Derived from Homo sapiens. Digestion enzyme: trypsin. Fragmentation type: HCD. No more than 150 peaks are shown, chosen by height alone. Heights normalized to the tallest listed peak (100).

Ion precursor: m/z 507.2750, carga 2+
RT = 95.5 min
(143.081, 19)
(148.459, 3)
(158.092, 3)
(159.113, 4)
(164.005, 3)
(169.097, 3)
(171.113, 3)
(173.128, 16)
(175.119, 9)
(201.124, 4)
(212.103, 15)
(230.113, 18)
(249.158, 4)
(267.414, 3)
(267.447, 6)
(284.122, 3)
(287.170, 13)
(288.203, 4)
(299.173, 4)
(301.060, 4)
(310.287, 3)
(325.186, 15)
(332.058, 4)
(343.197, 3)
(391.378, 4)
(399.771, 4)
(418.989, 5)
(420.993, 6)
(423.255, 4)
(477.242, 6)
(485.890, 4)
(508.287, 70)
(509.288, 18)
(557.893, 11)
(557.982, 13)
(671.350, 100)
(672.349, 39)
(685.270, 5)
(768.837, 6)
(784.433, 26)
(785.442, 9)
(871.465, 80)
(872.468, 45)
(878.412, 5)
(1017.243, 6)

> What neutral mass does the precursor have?
Subtract 1.00728 from the m/z and multiply the result by 2: 1012.535 Da.

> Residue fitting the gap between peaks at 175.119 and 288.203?
The gap equals 113.084 and corresponds to leucine or isoleucine (L/I), which has a residue mass of 113.084.

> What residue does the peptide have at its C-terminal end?
Arginine, written R.

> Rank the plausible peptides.
[+43.0058]-VSLYGYLR
Assignment confidence: 99%

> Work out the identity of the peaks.
175.119 y1, 288.203 y2, 671.350 y5, 784.433 y6, 871.465 y7, 143.081 b1, 230.113 b2, 343.197 b3, 158.092 y1-NH3, 212.103 b2-H2O, 325.186 b3-H2O, 173.128 int SL-CO, 201.124 int SL, 672.349 y5 isotope, 785.442 y6 isotope, 872.468 y7 isotope